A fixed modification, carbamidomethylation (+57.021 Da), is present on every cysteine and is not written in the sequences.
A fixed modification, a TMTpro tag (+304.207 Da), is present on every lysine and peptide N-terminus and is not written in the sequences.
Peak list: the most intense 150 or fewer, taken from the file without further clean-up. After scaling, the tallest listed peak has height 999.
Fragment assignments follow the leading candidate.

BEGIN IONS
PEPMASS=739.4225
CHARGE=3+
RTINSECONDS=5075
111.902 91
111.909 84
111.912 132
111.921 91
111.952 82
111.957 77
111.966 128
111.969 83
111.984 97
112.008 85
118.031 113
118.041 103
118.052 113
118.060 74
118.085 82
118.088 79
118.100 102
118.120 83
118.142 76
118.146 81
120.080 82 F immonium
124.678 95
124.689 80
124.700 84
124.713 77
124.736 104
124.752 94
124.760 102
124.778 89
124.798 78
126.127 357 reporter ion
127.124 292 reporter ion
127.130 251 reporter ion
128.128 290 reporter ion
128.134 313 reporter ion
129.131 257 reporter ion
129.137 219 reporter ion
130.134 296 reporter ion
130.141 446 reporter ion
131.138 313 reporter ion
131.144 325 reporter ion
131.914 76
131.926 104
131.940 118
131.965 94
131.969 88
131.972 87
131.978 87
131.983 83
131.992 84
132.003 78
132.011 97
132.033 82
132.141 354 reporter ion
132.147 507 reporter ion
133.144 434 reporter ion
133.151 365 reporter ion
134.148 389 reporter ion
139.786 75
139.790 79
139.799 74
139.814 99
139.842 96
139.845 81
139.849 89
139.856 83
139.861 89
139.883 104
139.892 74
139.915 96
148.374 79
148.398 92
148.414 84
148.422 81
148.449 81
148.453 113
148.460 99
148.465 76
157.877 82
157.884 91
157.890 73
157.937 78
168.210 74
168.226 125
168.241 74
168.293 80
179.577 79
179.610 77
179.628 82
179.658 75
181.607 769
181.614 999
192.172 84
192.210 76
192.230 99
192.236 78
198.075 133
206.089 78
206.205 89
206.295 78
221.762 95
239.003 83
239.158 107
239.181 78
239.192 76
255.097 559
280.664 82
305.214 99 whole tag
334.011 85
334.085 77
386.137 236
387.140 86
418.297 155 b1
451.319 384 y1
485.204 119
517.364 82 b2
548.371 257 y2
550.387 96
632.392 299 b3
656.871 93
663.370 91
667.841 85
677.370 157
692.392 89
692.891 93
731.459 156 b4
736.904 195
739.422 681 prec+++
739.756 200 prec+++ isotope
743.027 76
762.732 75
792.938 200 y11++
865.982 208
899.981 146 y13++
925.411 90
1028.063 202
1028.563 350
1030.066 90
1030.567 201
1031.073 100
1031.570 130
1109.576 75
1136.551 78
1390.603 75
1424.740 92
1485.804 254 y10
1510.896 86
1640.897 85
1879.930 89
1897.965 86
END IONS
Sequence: LVDVPFQVEFPAPK plus a sodium ion in place of a proton (+21.982 Da), site not determined
Confidence: weak
Neutral mass: 2215.246 Da

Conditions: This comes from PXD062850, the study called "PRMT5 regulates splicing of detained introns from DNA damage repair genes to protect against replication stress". The sample under study is from Homo sapiens. Experimental condition: material: Merkel cell carcinoma cells. Protein cleavage by trypsin. Instrument: Orbitrap Eclipse; fragmentation: HCD.